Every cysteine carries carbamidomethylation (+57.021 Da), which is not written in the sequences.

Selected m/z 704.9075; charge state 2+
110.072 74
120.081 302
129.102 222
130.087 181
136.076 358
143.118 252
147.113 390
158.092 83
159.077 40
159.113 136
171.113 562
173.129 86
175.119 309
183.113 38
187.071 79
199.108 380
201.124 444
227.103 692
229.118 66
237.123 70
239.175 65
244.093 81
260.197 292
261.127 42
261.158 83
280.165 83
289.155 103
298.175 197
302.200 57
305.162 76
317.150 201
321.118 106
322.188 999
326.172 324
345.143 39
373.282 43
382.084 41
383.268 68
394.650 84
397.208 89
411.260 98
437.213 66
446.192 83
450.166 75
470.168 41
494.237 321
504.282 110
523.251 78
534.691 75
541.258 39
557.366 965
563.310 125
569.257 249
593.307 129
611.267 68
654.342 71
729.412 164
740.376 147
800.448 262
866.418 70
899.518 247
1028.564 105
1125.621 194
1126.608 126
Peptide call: VALPEVAGDPSIIK
Confidence in the match: near certain
Calculated mass: 1407.7973 Da
Precursor mass error: +2.2 ppm
Matched intensity: 44%
Cleavages seen: 10 of 13
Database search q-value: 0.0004
Protein match: Acetyl-coenzyme A carboxylase carboxyl transferase subunit beta domain-containing protein (PTTT1_LOCUS11168, A0A8J9X1Y7)
Observed mass: 1407.800 Da
Identified fragments:
| m/z | ion |
|---|---|
| 557.366 | y5 |
| 171.113 | b2 |
| 147.113 | y1 |
| 326.172 | internal-PEV |
| 260.197 | y2 |
| 800.448 | y8 |
| 143.118 | a2 |
| 569.257 | internal-PEVAGD |
| 899.518 | y9 |
| 129.102 | y1-H2O |
| 298.175 | internal-PSI |
| 1125.621 | y11 |
| 130.087 | y1-NH3 |
| 729.412 | y7 |
| 563.310 | y11 2+ |
| 1028.564 | y10 |
| 411.260 | internal-PSII |
| 397.208 | internal-PEVA |
| 280.165 | internal-PSI-H2O |
| 244.093 | internal-AGD |
| 373.282 | y3 |

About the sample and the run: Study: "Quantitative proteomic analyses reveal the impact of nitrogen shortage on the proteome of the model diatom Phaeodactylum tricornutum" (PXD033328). The biological material was derived from Phaeodactylum tricornutum. Recorded for this sample: strain: Pt1 CCMP2561; material: cells; time: 7 days. Protein digestion was performed with trypsin. The peptide ions were fragmented by HCD; the mass spectrometer was Q Exactive HF.